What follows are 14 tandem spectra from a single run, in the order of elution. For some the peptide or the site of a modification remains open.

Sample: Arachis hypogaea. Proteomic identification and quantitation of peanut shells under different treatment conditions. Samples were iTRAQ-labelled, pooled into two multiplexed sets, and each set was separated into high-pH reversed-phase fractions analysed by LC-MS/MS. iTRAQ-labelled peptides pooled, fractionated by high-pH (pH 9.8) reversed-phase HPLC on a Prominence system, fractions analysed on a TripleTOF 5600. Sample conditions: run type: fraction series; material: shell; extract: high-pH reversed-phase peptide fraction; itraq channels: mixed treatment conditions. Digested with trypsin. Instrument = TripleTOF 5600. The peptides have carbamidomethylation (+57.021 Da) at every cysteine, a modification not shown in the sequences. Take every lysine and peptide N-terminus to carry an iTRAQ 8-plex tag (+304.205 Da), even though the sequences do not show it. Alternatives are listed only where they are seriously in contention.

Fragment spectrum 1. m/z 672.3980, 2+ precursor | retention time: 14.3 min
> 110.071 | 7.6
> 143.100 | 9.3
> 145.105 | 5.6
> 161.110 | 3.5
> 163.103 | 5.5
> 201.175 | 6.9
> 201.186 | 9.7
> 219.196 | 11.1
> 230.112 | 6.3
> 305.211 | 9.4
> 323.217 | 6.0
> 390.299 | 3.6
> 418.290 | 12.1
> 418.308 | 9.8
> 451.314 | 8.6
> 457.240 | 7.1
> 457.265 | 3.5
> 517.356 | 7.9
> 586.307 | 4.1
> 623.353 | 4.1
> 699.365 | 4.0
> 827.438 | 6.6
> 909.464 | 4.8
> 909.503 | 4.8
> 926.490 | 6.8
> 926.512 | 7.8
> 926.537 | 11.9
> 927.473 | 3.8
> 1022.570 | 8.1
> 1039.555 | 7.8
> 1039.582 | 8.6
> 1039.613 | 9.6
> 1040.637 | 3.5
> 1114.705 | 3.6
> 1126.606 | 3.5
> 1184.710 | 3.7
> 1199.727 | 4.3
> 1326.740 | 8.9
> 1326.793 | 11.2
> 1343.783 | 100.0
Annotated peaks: y2 230.112, y4 457.240, y6 699.365, y7 827.438, y8 926.512, b1 418.290, b2 517.356, b7 1114.705, y8-NH3 909.464, a1 390.299, precursor 1343.783, cleaved tag 305.211
Candidates:
1) IVQIEARPN, 0.98
Modified residues: only the fixed ones
Formula: C52[13C]7H102N17[15N]O17
Precursor mass error: -4.5 ppm

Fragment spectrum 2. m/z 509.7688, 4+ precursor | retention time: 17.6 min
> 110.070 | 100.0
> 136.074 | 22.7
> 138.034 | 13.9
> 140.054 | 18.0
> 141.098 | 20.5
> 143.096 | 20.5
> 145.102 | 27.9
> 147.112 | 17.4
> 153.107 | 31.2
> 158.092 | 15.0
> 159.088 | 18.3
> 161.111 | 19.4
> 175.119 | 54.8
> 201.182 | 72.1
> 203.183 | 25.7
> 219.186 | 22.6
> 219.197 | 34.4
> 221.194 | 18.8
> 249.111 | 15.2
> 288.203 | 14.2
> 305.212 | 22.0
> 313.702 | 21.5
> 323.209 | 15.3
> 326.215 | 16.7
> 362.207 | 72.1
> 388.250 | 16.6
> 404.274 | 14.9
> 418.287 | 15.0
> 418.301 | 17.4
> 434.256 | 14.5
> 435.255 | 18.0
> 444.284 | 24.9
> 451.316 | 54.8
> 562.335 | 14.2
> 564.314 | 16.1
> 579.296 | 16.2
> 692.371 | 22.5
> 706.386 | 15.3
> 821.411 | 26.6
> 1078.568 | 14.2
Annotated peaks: y1 175.119, y2 288.203, y4 564.314, y5 692.371, y6 821.411, b3^2 362.207, y1-NH3 158.092, b3-NH3 706.386, imm(H) 110.070, cleaved tag 305.212
Candidates:
1) RFN[Deamidated]LAGNHEQEFLR, 0.85
Modified residues: deamidation on N3
Formula: C83[13C]7H138N27[15N]O26
Precursor mass error: -4.0 ppm

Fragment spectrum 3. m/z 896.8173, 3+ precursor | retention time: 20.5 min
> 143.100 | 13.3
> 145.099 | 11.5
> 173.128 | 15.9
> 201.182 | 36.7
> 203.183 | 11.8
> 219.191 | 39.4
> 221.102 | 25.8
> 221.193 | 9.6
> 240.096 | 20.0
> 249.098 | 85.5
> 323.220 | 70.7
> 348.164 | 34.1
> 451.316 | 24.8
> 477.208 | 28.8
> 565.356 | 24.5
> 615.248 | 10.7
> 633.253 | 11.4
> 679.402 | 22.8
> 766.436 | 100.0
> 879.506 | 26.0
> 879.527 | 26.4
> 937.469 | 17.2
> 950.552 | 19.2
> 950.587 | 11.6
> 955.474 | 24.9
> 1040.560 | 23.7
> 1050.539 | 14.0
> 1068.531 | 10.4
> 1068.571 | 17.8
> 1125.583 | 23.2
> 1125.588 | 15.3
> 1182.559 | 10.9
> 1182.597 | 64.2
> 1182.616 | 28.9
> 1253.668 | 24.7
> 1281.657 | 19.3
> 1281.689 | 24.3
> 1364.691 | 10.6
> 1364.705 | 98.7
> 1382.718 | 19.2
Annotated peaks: y1 451.316, y2 565.356, y3 679.402, y4 766.436, y5 879.527, y6 950.552, b6 955.474, b7 1068.571, b8 1125.583, b9 1182.597, b10 1281.689, b11 1382.718, b6-H2O 937.469, b7-H2O 1050.539, b11-H2O 1364.705, a7 1040.560, a10 1253.668
Candidates:
1) Q[Ammonia-loss]HVESSLGGVTVEQAISNNK, 0.70

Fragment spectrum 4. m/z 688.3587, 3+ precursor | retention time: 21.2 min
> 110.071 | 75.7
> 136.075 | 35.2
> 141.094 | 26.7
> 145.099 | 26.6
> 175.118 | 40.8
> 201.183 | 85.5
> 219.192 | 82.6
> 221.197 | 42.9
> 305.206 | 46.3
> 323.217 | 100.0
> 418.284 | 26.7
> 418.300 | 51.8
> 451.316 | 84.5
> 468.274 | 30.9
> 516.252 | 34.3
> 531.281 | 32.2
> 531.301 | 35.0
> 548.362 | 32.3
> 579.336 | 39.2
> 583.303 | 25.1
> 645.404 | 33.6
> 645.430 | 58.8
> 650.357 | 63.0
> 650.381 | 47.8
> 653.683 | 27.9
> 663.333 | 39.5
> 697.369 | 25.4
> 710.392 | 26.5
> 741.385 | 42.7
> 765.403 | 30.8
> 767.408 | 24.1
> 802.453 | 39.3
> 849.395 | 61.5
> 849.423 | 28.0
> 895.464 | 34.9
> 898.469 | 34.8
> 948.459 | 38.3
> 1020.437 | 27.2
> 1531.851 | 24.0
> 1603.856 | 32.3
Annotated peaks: y1 451.316, y2 548.362, y3 645.430, y3^2 323.217, b1 468.274, b2 583.303, b5 1020.437, imm(Y) 136.075
Candidates:
1) YDNCYN[Deamidated]LGIPPK, 0.80
2) YDNCYNLGIPPK at M+1, 0.10

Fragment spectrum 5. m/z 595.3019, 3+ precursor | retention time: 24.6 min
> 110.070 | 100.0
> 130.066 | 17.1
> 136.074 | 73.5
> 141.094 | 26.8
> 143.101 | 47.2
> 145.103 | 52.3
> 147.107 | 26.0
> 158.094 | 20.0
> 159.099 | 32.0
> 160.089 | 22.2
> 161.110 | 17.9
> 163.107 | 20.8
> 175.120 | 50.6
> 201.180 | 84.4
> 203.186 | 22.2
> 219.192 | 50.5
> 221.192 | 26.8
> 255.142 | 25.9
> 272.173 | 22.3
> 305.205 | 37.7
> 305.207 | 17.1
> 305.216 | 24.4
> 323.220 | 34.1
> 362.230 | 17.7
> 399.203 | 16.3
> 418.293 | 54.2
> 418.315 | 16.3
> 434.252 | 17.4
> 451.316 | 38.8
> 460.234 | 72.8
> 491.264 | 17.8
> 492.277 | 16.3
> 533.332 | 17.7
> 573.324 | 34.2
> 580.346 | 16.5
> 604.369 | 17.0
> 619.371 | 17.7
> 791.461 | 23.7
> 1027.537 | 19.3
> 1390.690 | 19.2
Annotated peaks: y1 175.120, y2 272.173, y4 460.234, y5 573.324, b1 418.293, b3 619.371, y1-NH3 158.094, y2-NH3 255.142
Candidates:
1) INSN[Deamidated]GGSEFLGMPR, 0.55
2) IN[Deamidated]SNGGSEFLGMPR, 0.15

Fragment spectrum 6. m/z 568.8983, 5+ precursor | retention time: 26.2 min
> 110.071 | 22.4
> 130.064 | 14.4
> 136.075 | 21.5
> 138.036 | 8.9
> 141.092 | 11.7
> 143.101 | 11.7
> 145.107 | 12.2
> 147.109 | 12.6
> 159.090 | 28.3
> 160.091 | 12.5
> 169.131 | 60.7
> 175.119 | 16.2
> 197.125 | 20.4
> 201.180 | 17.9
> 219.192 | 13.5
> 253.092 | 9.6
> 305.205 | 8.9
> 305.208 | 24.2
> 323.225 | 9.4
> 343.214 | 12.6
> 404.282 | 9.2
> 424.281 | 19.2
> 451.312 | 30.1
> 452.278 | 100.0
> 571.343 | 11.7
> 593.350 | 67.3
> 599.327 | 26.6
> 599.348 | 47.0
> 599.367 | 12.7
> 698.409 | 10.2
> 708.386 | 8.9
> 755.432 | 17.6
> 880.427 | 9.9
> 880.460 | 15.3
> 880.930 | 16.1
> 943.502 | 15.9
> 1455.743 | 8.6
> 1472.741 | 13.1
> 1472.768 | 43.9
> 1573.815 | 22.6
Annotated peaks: y1 175.119, y3 343.214, y5 593.350, y6 708.386, y12 1472.741, y13 1573.815, y14^2 880.427, b1 452.278, b2 599.348, b3 698.409, b4 755.432, y12-NH3 1455.743, a1 424.281, internal-HD 253.092, imm(H) 110.071, imm(Y) 136.075, imm(W) 159.090, y14^2 M+1 880.930
Candidates:
1) FFVGEPVWTPYNRPHDHLPAR at M+1, 0.98
Modified residues: only the fixed ones
Formula: C127[13C]7H191N36[15N]O32

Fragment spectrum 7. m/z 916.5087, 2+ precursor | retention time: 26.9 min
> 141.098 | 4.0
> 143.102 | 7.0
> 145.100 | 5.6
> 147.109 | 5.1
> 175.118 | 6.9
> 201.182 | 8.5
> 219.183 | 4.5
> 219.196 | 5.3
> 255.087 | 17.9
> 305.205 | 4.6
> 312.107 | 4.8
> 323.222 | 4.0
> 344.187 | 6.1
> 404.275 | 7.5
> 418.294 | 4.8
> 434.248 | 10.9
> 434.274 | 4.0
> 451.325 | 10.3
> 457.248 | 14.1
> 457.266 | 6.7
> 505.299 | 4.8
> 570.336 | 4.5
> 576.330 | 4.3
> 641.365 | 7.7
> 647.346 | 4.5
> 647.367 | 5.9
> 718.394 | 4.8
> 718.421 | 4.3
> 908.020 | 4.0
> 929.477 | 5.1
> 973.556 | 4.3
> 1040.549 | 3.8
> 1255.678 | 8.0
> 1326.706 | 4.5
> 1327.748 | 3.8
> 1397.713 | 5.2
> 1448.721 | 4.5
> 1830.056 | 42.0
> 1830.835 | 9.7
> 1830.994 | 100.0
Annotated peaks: y1 175.118, y8 929.477, y12 1255.678, y13 1326.706, b1 434.248, b2 505.299, b3 576.330, b4 647.367, b5 718.394, b8 973.556, precursor 1830.994
Candidates:
1) EAAAALAAVEAQQQR at M+1, 0.99
Modified residues: only the fixed ones
Formula: C70[13C]7H131N24[15N]O26

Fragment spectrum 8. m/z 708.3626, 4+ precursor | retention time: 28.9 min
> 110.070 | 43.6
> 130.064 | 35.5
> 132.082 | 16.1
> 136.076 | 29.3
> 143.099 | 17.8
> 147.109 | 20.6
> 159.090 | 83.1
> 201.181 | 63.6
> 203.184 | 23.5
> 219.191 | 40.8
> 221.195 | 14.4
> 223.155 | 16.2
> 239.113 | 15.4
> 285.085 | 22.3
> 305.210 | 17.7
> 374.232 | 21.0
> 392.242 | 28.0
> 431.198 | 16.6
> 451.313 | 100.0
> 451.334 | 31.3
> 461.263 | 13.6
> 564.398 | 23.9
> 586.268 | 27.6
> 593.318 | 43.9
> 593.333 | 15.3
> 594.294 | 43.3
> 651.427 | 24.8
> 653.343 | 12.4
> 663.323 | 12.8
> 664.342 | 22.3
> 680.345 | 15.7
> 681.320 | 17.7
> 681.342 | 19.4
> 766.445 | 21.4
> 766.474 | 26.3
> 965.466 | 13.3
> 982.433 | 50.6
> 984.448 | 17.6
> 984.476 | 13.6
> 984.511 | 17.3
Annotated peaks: y1 451.313, y2 564.398, y3 651.427, y4 766.445, b1 392.242, b3 594.294, b4 681.342, b6 982.433, b2-H2O 461.263, b4-H2O 663.323, internal-TH 239.113, imm(H) 110.070, imm(Y) 136.076, imm(W) 159.090, cleaved tag 305.210
Candidates:
1) SSN[Deamidated]SWDPSYTHIGIDVN[Deamidated]SIK, 0.75

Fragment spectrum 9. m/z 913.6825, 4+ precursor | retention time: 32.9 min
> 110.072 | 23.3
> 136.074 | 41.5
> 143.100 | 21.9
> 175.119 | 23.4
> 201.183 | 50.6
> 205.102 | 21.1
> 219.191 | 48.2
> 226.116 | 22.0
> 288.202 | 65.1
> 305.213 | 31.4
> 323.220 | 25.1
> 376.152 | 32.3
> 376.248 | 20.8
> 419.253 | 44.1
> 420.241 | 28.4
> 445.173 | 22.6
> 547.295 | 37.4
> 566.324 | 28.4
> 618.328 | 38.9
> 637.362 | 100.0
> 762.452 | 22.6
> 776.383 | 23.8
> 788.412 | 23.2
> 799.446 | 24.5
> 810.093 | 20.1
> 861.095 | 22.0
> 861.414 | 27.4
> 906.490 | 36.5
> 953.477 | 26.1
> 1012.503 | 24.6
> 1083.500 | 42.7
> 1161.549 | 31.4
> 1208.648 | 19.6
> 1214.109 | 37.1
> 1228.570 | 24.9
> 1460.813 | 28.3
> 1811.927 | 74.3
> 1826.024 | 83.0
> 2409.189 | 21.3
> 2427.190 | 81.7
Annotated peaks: y1 175.119, y2 288.202, y6 618.328, y8 788.412, y12 1208.648, y22^2 1161.549, b1 419.253, b2 566.324, b3 637.362, b6 1012.503, b8 1228.570, internal-PYD 376.152, imm(H) 110.072, imm(Y) 136.074, cleaved tag 305.213
Candidates:
1) NFAPYDSETPTNSVEFDHSGSYLAVAGSDIR at M+1, 0.85
Modified residues: only the fixed ones
Formula: C153[13C]7H236N41[15N]O56

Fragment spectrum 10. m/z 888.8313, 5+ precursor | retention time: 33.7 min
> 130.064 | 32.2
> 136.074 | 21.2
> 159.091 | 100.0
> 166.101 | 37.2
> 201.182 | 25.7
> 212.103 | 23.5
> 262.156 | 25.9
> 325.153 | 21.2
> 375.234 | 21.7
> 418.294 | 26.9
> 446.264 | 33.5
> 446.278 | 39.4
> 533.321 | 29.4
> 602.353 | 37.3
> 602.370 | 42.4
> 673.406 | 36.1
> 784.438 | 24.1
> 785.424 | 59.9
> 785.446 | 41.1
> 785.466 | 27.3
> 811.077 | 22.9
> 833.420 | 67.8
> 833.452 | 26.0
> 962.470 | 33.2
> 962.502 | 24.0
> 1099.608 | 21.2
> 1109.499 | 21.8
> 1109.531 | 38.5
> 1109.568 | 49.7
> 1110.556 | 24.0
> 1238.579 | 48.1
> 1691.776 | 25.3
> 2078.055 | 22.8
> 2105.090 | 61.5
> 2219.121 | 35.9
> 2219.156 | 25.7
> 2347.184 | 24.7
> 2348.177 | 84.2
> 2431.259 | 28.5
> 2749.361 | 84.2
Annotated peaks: y2 262.156, y3 375.234, y4 446.278, y6 602.370, y7 673.406, y8 833.420, y9 962.470, y10 1109.531, y11 1238.579, y15 1691.776, b1 418.294, b7 1099.608, b16 2105.090, b17^2 1109.568, b18 2347.184, b15-H2O^2 962.502, b19-NH3 2431.259, internal-NP 212.103, imm(Y) 136.074, imm(W) 159.091, b18 M+1 2348.177
Candidates:
1) LNAQRPDNRIESEGGYIETWNPNNQEFQ[Deamidated]CAGVALSR at M+1, 0.45
2) LNAQRPDNRIESEGGYIETWNPNNQEFECAGVALSR at M+1, 0.20
3) LNAQRPDNRIESEGGYIETWN[Deamidated]PNNQEFQ[Deamidated]CAGVALSR, 0.15

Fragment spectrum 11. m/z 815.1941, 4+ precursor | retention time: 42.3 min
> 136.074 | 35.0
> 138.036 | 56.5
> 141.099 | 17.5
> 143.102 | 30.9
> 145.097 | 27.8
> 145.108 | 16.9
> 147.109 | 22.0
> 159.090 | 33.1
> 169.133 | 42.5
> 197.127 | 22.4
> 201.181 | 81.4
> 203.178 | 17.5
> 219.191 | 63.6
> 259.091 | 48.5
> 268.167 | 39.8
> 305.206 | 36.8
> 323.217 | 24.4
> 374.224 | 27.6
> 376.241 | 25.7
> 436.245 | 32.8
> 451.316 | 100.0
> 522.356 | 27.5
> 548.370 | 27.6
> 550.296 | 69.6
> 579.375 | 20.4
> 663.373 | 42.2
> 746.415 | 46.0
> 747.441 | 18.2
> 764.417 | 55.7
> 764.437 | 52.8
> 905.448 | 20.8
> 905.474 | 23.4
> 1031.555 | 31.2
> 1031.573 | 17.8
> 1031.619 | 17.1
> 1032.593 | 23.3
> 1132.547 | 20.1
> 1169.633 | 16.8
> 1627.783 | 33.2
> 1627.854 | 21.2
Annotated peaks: y1 451.316, y2 579.375, b9 1169.633, b7-H2O 905.474, imm(W) 159.090
Candidates:
1) AANSTSSVFVTPTPGMPVSQIWIQK at M+3, 0.35
2) AANSTSSVFVTPTPGMPVSQ[Deamidated]IWIQK at M+2, 0.10
3) AAN[Deamidated]STSSVFVTPTPGMPVSQIWIQK at M+2, 0.10

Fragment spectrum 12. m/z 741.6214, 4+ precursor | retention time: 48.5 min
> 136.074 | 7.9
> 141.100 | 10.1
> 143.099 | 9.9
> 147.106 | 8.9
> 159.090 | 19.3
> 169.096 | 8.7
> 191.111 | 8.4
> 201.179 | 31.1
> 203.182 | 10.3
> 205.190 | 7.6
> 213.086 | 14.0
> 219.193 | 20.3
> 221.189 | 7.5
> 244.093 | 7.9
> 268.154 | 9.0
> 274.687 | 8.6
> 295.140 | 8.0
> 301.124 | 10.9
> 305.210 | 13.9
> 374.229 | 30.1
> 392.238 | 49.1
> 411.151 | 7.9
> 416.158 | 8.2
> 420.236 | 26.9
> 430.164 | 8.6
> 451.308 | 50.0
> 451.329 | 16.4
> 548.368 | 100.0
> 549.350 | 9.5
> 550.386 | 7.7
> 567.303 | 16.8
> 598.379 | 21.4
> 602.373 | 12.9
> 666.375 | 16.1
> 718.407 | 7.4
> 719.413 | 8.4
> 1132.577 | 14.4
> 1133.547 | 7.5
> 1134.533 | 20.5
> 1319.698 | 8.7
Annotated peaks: -
Candidates: not identified

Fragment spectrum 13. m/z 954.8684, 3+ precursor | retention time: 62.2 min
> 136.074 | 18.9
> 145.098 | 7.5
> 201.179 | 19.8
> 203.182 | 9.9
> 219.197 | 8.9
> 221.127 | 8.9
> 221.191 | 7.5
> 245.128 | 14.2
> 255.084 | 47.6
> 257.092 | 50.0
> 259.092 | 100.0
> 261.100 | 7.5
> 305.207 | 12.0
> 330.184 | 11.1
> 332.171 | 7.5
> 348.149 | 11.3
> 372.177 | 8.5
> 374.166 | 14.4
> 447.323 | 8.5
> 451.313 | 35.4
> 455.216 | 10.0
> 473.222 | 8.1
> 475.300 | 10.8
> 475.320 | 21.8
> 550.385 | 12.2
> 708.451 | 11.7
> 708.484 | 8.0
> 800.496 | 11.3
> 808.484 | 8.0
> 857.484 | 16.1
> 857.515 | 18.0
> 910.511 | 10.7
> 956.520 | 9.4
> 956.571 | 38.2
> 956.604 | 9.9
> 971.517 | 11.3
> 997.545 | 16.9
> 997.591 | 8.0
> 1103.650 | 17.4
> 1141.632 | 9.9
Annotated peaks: y1 451.313, y4 808.484, y5 971.517, y7 1141.632, b2 475.320, b5 800.496, b6 857.515, b7 956.571, b8 1103.650, a2 447.323, imm(Y) 136.074
Candidates:
1) GLPIN[Deamidated]GVFVTFTGLGLYLEDK, 0.85
Modified residues: deamidation on N5
Formula: C121[13C]14H212N28[15N]2O37
Precursor mass error: -7.2 ppm

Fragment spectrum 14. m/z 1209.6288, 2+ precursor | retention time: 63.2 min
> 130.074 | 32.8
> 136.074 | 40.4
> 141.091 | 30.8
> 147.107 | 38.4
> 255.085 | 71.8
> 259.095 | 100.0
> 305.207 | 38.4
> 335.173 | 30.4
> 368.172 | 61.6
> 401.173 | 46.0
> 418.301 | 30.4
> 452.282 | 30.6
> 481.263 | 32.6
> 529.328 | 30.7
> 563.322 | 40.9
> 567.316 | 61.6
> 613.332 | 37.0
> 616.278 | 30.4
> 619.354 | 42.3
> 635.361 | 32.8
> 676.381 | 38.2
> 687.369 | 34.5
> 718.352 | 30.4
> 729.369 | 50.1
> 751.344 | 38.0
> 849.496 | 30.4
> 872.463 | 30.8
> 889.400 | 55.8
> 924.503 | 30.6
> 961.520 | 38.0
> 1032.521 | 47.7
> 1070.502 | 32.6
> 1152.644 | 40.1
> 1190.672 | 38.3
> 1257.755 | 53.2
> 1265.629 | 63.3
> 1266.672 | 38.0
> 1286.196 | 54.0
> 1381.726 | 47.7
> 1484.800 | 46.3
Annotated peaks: y5 563.322, y12 1265.629, b1 452.282, b2 567.316, b5 924.503, b7 1152.644
Candidates:
1) FDLMLLDMGSEGQLAGLFR at M+1, 0.80